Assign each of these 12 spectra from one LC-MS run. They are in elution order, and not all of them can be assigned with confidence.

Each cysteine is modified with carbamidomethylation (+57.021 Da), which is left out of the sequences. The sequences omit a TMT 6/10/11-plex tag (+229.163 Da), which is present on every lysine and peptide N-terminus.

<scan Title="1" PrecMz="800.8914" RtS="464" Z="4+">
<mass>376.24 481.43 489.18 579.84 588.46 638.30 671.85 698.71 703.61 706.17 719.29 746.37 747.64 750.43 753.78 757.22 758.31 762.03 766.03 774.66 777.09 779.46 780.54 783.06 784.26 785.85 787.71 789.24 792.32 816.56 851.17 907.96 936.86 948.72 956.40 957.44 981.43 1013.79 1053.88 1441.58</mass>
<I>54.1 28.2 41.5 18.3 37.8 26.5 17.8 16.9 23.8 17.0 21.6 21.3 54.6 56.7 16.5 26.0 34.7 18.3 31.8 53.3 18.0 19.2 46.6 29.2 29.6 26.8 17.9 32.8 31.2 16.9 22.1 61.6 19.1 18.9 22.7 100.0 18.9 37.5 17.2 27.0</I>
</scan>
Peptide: no confident match
Measured neutral mass: 3199.536 Da

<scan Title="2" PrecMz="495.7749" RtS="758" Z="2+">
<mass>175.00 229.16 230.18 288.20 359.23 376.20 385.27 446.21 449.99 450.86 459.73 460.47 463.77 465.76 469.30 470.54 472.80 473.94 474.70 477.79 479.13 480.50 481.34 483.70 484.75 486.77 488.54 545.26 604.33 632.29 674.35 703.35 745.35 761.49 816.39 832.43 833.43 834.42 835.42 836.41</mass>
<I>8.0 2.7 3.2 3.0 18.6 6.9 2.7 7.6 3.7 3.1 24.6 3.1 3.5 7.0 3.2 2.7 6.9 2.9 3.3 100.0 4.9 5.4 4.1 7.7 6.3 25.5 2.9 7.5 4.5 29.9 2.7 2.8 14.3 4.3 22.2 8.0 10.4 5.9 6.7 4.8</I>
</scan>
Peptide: SEGEIAR (prob. 0.95)
Calculated monoisotopic mass: 989.5345 Da; Explained intensity: 36%; Cleavages seen: 5 of 6; Measured neutral mass: 989.535 Da
Marked peaks: 632.29 is b4, 486.77 is prec-H2O(2+), 816.39 is b6, 359.23 is y3, 745.35 is b5, 175.00 is y1, 446.21 is b2, 545.26 is y5, 604.33 is a4, 674.35 is y6, 229.16 is y2-NH3

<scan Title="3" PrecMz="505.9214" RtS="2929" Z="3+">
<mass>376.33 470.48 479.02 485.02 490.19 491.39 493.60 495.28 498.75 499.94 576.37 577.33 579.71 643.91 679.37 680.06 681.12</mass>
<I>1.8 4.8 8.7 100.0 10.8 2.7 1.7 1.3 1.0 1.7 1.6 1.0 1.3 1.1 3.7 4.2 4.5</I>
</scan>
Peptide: unidentified
Measured neutral mass: 1514.742 Da

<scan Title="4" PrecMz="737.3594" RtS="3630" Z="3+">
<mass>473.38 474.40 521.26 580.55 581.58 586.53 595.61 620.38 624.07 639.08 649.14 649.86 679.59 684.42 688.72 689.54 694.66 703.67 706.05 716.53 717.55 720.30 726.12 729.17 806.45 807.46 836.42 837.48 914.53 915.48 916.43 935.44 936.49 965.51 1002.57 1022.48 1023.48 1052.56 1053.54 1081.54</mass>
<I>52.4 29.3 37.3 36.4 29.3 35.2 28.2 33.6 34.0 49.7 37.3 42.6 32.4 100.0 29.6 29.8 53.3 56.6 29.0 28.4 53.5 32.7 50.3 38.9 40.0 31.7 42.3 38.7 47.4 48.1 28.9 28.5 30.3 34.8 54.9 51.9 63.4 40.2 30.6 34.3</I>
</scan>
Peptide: none found
Measured neutral mass: 2209.056 Da

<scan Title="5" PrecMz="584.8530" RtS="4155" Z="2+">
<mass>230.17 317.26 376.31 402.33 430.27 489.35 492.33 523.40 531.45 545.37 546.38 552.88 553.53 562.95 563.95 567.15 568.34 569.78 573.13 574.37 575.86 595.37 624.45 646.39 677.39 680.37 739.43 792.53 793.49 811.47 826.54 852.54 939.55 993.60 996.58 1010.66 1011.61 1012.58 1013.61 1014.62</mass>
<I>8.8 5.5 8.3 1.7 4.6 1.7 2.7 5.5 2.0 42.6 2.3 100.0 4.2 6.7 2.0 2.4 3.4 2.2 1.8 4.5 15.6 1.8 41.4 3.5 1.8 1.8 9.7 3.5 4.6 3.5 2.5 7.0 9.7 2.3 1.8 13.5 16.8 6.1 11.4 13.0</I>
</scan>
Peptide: ISLHSINR (prob. 0.50)
Measured neutral mass: 1167.691 Da
Marked peaks: 575.86 is prec-H2O(2+), 739.43 is y6, 852.54 is a6, 430.27 is b2, 826.54 is y7, 680.37 is b4

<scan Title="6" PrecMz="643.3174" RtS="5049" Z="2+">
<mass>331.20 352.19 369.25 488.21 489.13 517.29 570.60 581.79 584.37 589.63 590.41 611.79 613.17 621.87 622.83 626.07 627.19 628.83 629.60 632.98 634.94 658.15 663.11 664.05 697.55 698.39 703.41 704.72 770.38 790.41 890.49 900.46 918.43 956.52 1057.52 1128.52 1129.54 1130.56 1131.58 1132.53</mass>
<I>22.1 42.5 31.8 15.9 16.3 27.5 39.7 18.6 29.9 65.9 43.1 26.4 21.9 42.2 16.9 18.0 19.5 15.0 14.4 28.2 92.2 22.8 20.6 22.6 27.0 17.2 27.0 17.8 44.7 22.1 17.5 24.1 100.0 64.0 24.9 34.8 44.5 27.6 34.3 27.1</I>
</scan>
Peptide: none found
Measured neutral mass: 1284.620 Da

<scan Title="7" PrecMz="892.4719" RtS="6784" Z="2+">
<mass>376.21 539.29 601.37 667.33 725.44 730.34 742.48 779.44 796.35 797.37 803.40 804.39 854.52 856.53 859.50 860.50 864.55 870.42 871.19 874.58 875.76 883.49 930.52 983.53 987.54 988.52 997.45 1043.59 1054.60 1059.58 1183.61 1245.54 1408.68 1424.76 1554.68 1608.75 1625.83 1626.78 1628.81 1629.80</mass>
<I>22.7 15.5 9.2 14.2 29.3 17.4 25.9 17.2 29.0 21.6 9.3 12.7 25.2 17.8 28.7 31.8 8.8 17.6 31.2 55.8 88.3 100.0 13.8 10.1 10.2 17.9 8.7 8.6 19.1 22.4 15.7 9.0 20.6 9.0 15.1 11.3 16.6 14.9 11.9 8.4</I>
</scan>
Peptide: unassigned
Measured neutral mass: 1782.929 Da

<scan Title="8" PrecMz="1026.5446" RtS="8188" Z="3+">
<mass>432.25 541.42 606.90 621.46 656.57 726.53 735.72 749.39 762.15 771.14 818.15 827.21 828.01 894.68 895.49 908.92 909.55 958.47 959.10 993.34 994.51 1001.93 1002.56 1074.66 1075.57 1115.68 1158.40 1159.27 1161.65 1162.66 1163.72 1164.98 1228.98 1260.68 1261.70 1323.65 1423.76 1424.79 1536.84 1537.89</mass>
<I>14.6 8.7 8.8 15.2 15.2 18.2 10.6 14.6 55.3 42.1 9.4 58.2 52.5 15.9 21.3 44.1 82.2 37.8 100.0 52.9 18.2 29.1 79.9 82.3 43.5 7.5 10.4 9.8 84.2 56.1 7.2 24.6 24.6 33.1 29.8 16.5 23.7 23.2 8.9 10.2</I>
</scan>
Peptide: CEETHAPNSNWVYVMLPSKK (prob. 0.90); SDPSGHLTGMVGTALYVSPEVQGSTK as its M+1 isotope (prob. 0.05)
Another sequence also explains some of the peaks.
Calculated monoisotopic mass: 3076.6083 Da; Explained intensity: 41%; Cleavages seen: 5 of 19; Measured neutral mass: 3076.612 Da
Marked peaks (top candidate): 959.10 is b14(2+), 1161.65 is y6, 909.55 is b13(2+), 1162.66 is y6+i, 762.15 is y9(2+), 1260.68 is y7, 1261.70 is y7+i, 1164.98 is y16(2+), 1423.76 is y8, 1424.79 is y8+i, 749.39 is b4

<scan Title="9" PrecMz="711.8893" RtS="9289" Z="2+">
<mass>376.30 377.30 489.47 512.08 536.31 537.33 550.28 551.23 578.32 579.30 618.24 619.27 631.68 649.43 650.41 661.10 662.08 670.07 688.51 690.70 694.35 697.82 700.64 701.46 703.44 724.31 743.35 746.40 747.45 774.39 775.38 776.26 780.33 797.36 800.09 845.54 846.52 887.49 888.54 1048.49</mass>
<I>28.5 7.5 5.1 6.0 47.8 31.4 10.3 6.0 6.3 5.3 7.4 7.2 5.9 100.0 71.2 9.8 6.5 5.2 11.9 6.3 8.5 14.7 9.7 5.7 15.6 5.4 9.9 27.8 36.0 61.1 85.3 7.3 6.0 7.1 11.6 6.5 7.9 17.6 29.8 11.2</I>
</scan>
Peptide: not identified
Measured neutral mass: 1421.764 Da

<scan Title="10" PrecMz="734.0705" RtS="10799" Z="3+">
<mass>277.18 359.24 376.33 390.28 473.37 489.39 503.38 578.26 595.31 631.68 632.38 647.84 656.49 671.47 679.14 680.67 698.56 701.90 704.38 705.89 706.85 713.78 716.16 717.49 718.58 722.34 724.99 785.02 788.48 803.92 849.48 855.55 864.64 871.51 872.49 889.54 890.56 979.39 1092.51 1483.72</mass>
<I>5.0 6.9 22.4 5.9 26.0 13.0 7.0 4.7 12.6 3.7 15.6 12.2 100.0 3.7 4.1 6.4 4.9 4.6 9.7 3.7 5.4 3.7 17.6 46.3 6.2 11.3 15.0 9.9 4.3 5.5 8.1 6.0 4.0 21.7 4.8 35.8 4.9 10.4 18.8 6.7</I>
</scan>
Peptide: not identified
Measured neutral mass: 2199.190 Da

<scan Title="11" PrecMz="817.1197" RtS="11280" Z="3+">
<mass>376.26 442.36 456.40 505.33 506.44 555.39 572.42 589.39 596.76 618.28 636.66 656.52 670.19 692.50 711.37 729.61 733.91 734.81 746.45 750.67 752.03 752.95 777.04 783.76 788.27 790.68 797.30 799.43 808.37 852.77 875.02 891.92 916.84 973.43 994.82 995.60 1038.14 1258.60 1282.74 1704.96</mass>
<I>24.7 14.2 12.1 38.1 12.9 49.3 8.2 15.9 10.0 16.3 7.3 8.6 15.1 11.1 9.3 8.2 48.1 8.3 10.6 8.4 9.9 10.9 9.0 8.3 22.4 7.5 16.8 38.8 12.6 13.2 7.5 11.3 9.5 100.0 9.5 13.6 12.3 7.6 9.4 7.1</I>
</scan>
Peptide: LVYQIFDTFFAEQIEK (prob. 0.90)
Calculated monoisotopic mass: 2448.3346 Da; Explained intensity: 41%; Cleavages seen: 6 of 15; Measured neutral mass: 2448.337 Da
Marked peaks: 973.43 is b14(2+), 505.33 is y2, 376.26 is y1, 788.27 is b11(2+), 618.28 is y3, 442.36 is b2, 995.60 is y14-H2O(2+), 852.77 is b12(2+), 506.44 is y2+i, 746.45 is y4, 916.84 is b13(2+)

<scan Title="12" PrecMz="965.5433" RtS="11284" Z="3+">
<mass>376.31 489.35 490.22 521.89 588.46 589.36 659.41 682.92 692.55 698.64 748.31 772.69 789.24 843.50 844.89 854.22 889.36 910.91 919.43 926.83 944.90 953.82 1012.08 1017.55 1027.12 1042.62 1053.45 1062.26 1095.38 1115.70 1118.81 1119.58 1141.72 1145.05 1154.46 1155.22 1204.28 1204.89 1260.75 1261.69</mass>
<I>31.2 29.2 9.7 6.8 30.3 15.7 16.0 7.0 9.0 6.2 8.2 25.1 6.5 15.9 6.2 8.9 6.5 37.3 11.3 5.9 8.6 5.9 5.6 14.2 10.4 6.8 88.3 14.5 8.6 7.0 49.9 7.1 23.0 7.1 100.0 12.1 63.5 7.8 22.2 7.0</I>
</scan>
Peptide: AVSGASAGDYSDAIETLLTAIAVIK (prob. 0.90)
Calculated monoisotopic mass: 2893.6054 Da; Explained intensity: 52%; Cleavages seen: 10 of 24; Measured neutral mass: 2893.608 Da
Marked peaks: 1154.46 is b22(2+), 1118.81 is b21(2+), 376.31 is y1, 588.46 is y3, 489.35 is y2, 772.69 is y5, 659.41 is y4, 843.50 is y6, 589.36 is y3+i, 1017.55 is b19-H2O(2+), 919.43 is b17(2+), 490.22 is y2+i, 854.22 is b16-H2O(2+), 944.90 is y7, 748.31 is b14(2+), 1204.89 is y22(2+), 1145.05 is b22-H2O(2+), 926.83 is y7-H2O

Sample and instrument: organism=Homo sapiens. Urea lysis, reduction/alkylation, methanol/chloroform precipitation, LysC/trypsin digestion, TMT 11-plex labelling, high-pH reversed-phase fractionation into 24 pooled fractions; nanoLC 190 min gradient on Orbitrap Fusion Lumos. Conditions of this sample: run type: fraction series; strain: Jurkat; material: cells; health: T-cell acute lymphoblastic leukemia cell line; time: 4 hours; tmt channels: vehicle (DMSO) x3, ALV1 1 µM, ALV2 1 µM; fraction: 7. Proteins were subjected to digestion with trypsin. Mass spectrometer Orbitrap Fusion Lumos, fragmentation CID. Low-resolution MS/MS; allow 0.5 m/z on fragment masses.